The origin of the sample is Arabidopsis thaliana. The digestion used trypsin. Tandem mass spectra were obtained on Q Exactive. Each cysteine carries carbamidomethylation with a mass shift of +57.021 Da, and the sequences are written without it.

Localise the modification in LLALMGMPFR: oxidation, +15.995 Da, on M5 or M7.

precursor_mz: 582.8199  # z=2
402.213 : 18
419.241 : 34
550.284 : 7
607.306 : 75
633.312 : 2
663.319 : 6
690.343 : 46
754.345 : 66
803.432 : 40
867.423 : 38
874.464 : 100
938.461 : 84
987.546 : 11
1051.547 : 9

Site assignment: M5 (LLALM[Oxidation]GMPFR). Looking at y4 at 550.284 and y5 at 607.306, the match is with M5, not with M7.

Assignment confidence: very strong, 99%
Ion assignments: 419.241 = y3; 550.284 = y4; 607.306 = y5; 754.345 = y6; 867.423 = y7; 938.461 = y8; 1051.547 = y9; 402.213 = y3-NH3; 690.343 = y6-CH4SO; 803.432 = y7-CH4SO; 874.464 = y8-CH4SO; 987.546 = y9-CH4SO